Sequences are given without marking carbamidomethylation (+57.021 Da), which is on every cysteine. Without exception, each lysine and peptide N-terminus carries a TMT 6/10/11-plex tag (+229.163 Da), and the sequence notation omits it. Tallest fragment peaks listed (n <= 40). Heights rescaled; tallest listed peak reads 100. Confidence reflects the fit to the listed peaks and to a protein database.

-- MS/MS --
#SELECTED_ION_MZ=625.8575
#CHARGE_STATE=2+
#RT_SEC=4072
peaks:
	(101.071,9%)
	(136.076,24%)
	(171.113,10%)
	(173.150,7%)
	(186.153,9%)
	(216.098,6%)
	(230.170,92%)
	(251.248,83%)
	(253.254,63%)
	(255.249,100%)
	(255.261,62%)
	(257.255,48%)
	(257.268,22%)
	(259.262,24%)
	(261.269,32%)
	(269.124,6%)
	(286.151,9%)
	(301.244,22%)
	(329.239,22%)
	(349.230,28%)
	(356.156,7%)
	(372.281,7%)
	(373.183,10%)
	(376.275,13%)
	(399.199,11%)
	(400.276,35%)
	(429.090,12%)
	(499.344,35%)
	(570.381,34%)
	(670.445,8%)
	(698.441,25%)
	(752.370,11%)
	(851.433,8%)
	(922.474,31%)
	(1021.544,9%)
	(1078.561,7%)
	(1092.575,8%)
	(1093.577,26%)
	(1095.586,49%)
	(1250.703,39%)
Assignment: VAVAQYSQR - 99%
Formula: C52[13C]4H92N15[15N]O16
Calculated mass: 1249.6982 Da
Stretches of unproven order: Y6-R9
Peak labels: y6 at 752.370; y7 at 851.433; y8 at 922.474; b1 at 329.239; b2 at 400.276; b3 at 499.344; b4 at 570.381; b5 at 698.441; y2-NH3 at 286.151; y3-NH3 at 373.183; a1 at 301.244; a2 at 372.281; a5 at 670.445; precursor at 1250.703; Q immonium at 101.071; Y immonium at 136.076; intact tag at 230.170

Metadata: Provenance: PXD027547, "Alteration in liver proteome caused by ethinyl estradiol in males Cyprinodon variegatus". Taxon: Cyprinodon variegatus. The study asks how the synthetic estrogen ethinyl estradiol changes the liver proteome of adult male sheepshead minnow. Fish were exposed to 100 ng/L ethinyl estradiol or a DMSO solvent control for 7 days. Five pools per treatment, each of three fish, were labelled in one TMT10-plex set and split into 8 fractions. Digested with trypsin. The mass spectrometer was LTQ Orbitrap Elite.